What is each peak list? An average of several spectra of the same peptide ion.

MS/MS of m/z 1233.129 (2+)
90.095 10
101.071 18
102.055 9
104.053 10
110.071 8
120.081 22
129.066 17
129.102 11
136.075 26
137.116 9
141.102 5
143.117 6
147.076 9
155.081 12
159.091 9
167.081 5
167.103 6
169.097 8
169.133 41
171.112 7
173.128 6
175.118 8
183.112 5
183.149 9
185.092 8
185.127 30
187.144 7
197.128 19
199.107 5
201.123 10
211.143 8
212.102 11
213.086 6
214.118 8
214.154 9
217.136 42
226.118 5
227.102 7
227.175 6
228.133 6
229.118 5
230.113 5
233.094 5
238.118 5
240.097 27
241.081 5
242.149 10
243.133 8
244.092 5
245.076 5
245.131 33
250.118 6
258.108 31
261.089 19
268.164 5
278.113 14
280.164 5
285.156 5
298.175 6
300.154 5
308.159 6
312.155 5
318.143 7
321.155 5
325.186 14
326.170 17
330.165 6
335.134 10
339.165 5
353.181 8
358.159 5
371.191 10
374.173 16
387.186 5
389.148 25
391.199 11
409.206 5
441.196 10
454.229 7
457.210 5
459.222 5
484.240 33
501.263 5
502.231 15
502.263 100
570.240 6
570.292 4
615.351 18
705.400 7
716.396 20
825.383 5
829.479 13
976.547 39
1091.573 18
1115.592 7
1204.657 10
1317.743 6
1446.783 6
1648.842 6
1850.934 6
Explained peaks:
- 185.127: y1
- 502.263: y4
- 615.351: y5
- 716.396: y6
- 829.479: y7
- 976.547: y8
- 1091.573: y9
- 1204.657: y10
- 1317.743: y11
- 1446.783: y12
- 1648.842: y14
- 245.131: b2
- 374.173: b3
- 502.231: b4
- 217.136: a2
- 268.164: internal LPG
- 318.143: internal PGY
- 353.181: internal EQI-H2O
- 358.159: internal DEL
- 371.191: internal EQI
- 389.148: internal MEQ
- 101.071: imm. Q
- 102.055: imm. E
- 104.053: imm. M
- 120.081: imm. F
- 136.075: imm. Y
Assignment: LMEQITTSDELIDFLTLPGYR[Label:13C(6)15N(4)]
Assignment confidence: secure, 99%
Close rivals: none
Formula: C104[13C]6H175N21[15N]4O36S | Calculated mass: 2464.2435 Da | Intensity explained: 44% | Backbone bonds with an ion: 14 of 20 | Organism: Escherichia coli | Residues the ladder does not order: L1-M2, I5-T7, S8-D9, P18-Y20

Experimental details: Sampled organism(s): Escherichia coli. The technique used to fragment the peptides was HCD.